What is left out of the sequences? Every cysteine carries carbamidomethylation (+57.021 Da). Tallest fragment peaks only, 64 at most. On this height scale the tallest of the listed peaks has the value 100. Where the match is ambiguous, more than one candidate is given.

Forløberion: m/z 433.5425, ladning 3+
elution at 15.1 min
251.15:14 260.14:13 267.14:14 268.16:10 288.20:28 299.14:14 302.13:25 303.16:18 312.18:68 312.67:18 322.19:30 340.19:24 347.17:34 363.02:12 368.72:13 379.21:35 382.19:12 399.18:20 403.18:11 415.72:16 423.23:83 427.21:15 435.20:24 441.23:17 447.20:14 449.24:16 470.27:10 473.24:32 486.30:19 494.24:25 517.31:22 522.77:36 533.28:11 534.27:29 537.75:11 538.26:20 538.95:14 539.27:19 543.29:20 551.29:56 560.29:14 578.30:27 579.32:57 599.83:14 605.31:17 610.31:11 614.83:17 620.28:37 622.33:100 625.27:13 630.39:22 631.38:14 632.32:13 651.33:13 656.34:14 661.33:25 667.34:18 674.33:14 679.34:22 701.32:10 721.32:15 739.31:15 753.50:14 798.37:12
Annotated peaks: 322.19 is y2 +FR; 379.21 is y3 +G; 494.24 is y4 +D; 625.27 is y5 +M; 739.31 is y6 +N; 447.20 is b4; 560.29 is b5 +I; 674.33 is b6 +N; 721.32 is y6-H2O
Possible sequences:
#1 HHTAINMDGFR [0.60]
#2 something else [0.40]
Neutral mass: 1297.606 Da

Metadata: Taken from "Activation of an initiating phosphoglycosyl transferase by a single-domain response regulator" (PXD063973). The sample was obtained from Myxococcus xanthus DK 1622. Experimental condition: strain: DK1622 background; material: cells. The proteins underwent trypsin digestion. The mass spectrometer used was Orbitrap Exploris 480, with HCD as the fragmentation method.